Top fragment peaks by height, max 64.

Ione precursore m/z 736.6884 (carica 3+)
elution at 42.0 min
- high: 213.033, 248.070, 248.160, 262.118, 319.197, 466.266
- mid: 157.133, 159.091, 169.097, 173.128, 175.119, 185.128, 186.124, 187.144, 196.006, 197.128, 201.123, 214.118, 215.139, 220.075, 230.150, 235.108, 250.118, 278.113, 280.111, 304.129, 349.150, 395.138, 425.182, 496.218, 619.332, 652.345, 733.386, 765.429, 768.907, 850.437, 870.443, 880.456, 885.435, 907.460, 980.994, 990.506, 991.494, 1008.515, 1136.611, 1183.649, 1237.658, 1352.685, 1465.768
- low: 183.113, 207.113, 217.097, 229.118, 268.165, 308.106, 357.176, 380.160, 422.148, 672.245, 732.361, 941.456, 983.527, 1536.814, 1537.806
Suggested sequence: SC(+57.02)FNYALDTKQDLWFATK
How sure: 99%
PTMs: carbamidomethylation on C2
Formula: C101H146N24O30S
Calculated monoisotopic mass: 2207.0357 Da
Mass error: +3.5 ppm
Intensity explained: 76%
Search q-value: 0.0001
Neutral mass: 2207.043 Da
Residues whose order the peaks leave open: S1-C2, T17-K18
What each peak is: {"y2+": 248.160, "y3+": 319.197, "y4+": 466.266, "y5+": 652.345, "y6+": 765.429, "y7+": 880.456, "y8+": 1008.515, "y9+": 1136.611, "y10+": 1237.658, "y10++": 619.332, "y11+": 1352.685, "y12+": 1465.768, "y12++": 733.386, "y13+": 1536.814, "y13++": 768.907, "y14++": 850.437, "y15++": 907.460, "y16++": 980.994, "b2+": 248.070, "b3+": 395.138, "b5+": 672.245, "y2-H2O+": 230.150, "y8-H2O+": 990.506, "y8-NH3+": 991.494, "a2+": 220.075, "int(AL-CO)": 157.133, "int(AL)": 185.128, "int(LD-CO)": 201.123, "int(YA-CO)": 207.113, "int(LD)": 229.118, "int(YA)": 235.108, "int(NY-CO)": 250.118, "int(FN)": 262.118, "int(NY)": 278.113, "int(C(+57.02)F-CO)": 280.111, "int(C(+57.02)F)": 308.106, "int(NYA)": 349.150, "int(QDL)": 357.176, "int(C(+57.02)FN)": 422.148, "int(FNY)": 425.182, "int(FNYA)": 496.218, "Imm-W": 159.091, "y13+ M+1": 1537.806}

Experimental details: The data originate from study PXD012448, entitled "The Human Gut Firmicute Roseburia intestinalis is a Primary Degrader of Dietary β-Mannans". organism=Roseburia intestinalis L1-82. Recorded for this sample: strain: L1-82; genome: PRJNA30005; medium: YCFA with 0.5% glucose; time: mid-exponential phase. The protease here was trypsin. Fragment spectra were generated by HCD and measured on Q Exactive.